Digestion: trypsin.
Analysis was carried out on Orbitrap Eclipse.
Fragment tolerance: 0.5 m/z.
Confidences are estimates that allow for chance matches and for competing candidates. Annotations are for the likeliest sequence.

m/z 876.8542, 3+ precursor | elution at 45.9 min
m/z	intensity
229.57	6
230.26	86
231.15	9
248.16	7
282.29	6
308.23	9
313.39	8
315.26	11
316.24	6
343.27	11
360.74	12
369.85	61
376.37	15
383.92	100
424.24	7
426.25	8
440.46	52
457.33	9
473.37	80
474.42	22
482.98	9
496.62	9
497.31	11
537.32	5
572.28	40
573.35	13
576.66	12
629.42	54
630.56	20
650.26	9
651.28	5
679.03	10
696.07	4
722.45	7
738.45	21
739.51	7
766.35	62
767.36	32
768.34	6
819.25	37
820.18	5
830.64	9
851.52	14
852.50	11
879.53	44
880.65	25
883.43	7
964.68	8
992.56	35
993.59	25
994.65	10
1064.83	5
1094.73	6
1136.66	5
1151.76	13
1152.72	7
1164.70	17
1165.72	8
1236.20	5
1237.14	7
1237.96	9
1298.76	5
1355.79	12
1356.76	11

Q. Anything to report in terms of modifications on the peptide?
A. Yes. Reportable: a TMT 6/10/11-plex tag on the N-terminus, a TMT 6/10/11-plex tag on K16 and a TMT 6/10/11-plex tag on K18.

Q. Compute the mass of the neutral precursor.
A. The value is 2627.541 Da, the product of (m/z − 1.00728) and 3.

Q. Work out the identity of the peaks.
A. y1 376.37, y2 473.37, y3 830.64, y5 1094.73, y6 1151.76, y6^2 576.66, y7 1298.76, y8 1355.79, y11^2 819.25, b1 343.27, b2 457.33, b3 572.28, b4 629.42, b5 766.35, b5^2 383.92, b6 879.53, b6^2 440.46, b7 992.56, a1 315.26, a5 738.45, a6 851.52, a7 964.68, y2 M+1 474.42, b3 M+1 573.35, b4 M+1 630.56, b5 M+1 767.36, b6 M+1 880.65, y6 M+1 1152.72, y8 M+1 1356.76

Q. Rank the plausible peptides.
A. [TMT6plex]-LNDGHLIPALGFGTYK[TMT6plex]PK[TMT6plex]
Certainty: very strong

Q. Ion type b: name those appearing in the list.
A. b1, b2, b3, b4, b5, b6 and b7.

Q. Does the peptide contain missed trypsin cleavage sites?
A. Missed cleavages: none.